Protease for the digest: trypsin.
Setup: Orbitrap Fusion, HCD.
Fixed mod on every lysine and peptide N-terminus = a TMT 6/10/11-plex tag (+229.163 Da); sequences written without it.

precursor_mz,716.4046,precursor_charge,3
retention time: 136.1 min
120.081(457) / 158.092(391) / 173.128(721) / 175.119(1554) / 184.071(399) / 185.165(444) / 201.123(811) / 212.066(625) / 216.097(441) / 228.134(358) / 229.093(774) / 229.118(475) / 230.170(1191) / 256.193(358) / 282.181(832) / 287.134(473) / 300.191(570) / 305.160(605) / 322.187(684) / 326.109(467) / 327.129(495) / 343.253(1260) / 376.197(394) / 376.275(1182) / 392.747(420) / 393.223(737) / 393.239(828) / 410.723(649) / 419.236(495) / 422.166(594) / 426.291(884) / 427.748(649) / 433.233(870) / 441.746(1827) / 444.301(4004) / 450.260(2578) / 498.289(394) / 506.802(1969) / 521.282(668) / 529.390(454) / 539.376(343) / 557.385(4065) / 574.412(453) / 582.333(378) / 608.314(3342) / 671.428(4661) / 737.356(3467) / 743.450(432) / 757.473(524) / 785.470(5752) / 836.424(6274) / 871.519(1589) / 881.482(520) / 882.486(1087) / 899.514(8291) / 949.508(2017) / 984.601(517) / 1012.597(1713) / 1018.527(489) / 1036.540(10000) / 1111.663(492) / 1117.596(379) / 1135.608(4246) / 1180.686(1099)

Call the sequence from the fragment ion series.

Precursor (3+) at m/z 716.4046: neutral mass 2146.192 Da.

The y ladder begins at 19.018 (water plus a proton) and is read from the C-terminus:
y1 175.119: +156.101 = R
y2 322.187: +147.068 = F
y3 393.223: +71.036 = A
y4 521.282: +128.059 = Q
y5 608.314: +87.032 = S
y6 737.356: +129.042 = E
y7 836.424: +99.068 = V
y8 949.508: +113.084 = L/I
y9 1036.540: +87.032 = S
y10 1135.608: +99.068 = V
Mass difference, last y ion to MH+: 1011.59 = an unresolved gap

The b series is read from the N-terminus and starts from a proton (1.007):
b1 343.253: +342.246 = L/I with the terminal +229.16
b2 444.301: +101.048 = T
b3 557.385: +113.084 = L/I
b4 671.428: +114.043 = N
b5 785.470: +114.042 = N
b6 899.514: +114.044 = N
b7 1012.597: +113.083 = L/I
b8 1111.663: +99.066 = V

Answer: the peptide is LTLNNNLVSIVESQAFR, with calculated mass 2146.195 Da. These steps cannot tell L from I.

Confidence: 0.99
Labelled peaks:
175.119 → y1
322.187 → y2
393.223 → y3
521.282 → y4
608.314 → y5
737.356 → y6
836.424 → y7
949.508 → y8
1036.540 → y9
1135.608 → y10
343.253 → b1
444.301 → b2
557.385 → b3
671.428 → b4
785.470 → b5
899.514 → b6
1012.597 → b7
1111.663 → b8
158.092 → y1-NH3
305.160 → y2-NH3
376.197 → y3-NH3
1018.527 → y9-H2O
1117.596 → y10-H2O
426.291 → b2-H2O
539.376 → b3-H2O
882.486 → b6-NH3
1180.686 → b9-H2O
529.390 → a3
757.473 → a5
871.519 → a6
984.601 → a7
173.128 → int SI-CO
201.123 → int SI
216.097 → int SQ
228.134 → int LN
229.093 → int NN
229.118 → int VE
282.181 → int LVS-H2O
287.134 → int SQA
300.191 → int LVS
120.081 → Imm-F
230.170 → whole tag